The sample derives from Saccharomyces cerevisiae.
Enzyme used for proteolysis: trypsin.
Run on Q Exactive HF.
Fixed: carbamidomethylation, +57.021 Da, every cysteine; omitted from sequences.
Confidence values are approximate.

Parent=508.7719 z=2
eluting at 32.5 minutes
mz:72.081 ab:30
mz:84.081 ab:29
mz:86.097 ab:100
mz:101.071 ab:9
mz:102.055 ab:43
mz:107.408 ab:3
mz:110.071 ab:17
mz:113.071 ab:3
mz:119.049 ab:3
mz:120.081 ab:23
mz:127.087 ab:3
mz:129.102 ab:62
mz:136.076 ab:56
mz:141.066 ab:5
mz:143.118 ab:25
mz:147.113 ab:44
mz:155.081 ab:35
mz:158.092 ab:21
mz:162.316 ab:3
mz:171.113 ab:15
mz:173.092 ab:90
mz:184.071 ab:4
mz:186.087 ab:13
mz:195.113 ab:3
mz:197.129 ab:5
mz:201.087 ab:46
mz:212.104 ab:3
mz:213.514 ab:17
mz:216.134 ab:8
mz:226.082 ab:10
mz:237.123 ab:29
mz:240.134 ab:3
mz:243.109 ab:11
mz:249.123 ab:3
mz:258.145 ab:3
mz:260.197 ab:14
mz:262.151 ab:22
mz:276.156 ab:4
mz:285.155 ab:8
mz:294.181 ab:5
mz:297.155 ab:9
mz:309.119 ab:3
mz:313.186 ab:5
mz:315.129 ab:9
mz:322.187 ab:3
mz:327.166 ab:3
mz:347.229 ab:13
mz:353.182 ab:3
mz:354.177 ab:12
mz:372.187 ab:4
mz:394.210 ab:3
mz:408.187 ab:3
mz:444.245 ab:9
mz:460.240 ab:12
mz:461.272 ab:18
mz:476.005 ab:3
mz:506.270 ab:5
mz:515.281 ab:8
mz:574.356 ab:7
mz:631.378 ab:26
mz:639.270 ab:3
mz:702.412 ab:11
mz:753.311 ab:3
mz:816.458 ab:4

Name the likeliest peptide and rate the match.
AENAGLNSIK 0.99

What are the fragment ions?
immonium L/I at 86.097 | a2 at 173.092 | y1-H2O at 129.102 | b2 at 201.087 | y1 at 147.113 | immonium E at 102.055 | immonium K-NH3 at 84.081 | y6 at 631.378 | y4 at 461.272 | y2 at 260.197 | y3 at 347.229 | y7 at 702.412 | internal NAG at 243.109 | b3 at 315.129 | y4-NH3 at 444.245 | internal GLN at 285.155 | y5 at 574.356 | internal GLNS at 372.187 | y8 at 816.458

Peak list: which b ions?
b2 and b3.